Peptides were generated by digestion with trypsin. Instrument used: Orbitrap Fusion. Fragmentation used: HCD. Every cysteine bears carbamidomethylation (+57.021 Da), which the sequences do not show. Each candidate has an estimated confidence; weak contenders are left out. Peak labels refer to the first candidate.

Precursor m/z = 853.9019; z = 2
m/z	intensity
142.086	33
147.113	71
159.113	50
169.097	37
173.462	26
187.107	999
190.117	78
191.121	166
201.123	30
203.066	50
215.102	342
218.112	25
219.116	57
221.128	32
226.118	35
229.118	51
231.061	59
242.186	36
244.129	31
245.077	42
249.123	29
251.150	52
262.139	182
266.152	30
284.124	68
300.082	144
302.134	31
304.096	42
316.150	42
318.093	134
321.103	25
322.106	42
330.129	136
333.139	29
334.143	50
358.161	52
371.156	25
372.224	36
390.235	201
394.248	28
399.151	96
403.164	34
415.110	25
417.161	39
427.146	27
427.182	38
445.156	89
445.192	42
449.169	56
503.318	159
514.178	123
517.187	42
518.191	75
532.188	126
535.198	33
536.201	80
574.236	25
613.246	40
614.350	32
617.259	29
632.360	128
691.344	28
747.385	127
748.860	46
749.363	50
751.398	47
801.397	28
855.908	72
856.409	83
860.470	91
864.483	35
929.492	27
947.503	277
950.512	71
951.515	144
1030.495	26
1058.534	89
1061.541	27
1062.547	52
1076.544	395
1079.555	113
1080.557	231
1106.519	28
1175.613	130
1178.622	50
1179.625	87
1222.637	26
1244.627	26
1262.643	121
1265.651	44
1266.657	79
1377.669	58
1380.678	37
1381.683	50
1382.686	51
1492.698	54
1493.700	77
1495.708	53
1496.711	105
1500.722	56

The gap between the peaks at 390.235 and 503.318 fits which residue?
They sit 113.083 apart, and that matches leucine or isoleucine (L/I) (residue mass 113.084).

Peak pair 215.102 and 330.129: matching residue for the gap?
A gap of 115.027 fits aspartate (D), residue mass 115.027.

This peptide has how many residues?
Residues: 15.

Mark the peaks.
147.113: y1
187.107: a2
201.123: int. SL
203.066: int. DS
215.102: b2
229.118: int. VE
231.061: int. DD
242.186: int. LK
244.129: y2-H2O
245.077: int. DE
262.139: y2
300.082: int. DDS-H2O
302.134: a3
316.150: int. SVE
318.093: int. DDS
330.129: b3
358.161: int. LDE
372.224: y3-H2O
390.235: y3
417.161: a4
427.146: b4-H2O
445.156: b4
445.192: int. ESLD
503.318: y4
514.178: b5-H2O
532.188: b5
613.246: b6-H2O
614.350: y5-H2O
632.360: y5
747.385: y6
860.470: y7
929.492: y8-H2O
947.503: y8
1058.534: y9-H2O
1076.544: y9
1175.613: y10
1244.627: y11-H2O
1262.643: y11
1377.669: y12
1492.698: y13
1493.700: y13 isotope

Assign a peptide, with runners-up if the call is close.
DVDDSVESLDELKDK
Match probability: 99%
Other candidates: none